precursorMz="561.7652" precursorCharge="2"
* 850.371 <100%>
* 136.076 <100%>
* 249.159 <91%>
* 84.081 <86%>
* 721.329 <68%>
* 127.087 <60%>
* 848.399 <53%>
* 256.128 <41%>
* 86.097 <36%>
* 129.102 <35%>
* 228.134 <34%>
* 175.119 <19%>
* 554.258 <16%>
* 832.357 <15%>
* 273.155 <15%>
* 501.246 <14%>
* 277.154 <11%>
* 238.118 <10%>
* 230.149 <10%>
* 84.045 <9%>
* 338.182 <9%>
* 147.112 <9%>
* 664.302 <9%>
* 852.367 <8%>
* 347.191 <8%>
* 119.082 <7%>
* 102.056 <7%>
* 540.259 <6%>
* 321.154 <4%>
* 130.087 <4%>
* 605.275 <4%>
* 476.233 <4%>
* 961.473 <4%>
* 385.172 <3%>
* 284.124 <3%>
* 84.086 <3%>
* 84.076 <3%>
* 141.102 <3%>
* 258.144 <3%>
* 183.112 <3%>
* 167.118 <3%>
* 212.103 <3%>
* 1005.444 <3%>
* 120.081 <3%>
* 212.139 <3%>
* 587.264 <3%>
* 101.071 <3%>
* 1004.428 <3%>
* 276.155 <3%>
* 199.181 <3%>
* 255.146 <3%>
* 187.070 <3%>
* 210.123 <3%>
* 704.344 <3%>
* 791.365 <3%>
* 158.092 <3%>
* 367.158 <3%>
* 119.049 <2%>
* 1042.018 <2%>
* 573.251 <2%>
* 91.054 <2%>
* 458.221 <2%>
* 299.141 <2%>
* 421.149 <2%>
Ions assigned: 175.119 -> y1 +R; 338.182 -> y2 +Y; 501.246 -> y3 +Y; 664.302 -> y4 +Y; 721.329 -> y5 +G; 850.371 -> y6 +E; 273.155 -> b2 +[Carbamyl]-TK; 158.092 -> y1-NH3; 321.154 -> y2-NH3; 832.357 -> y6-H2O; 255.146 -> b2-H2O; 256.128 -> b2-NH3; 385.172 -> b3-NH3; 187.070 -> EG internal; 230.149 -> KE-CO internal; 258.144 -> KE internal; 84.045 -> E-H2O immonium; 84.081 -> K-NH3 immonium; 102.056 -> E immonium; 136.076 -> Y immonium
Best match: [Carbamyl]-TKEGYYYR (0.99)
Mass error: +1.5 ppm | Explained intensity: 53% | Source protein: Asparagine synthetase [glutamine-hydrolyzing] (ASNS, P08243) | Taxon: Homo sapiens | Neutral mass: 1121.516 Da | Residues whose order the peaks leave open: T1-K2

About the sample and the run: Material from Homo sapiens was analysed. Sample conditions: strain: LoVo. The proteins were cleaved with trypsin. The experiment used HCD for fragmentation.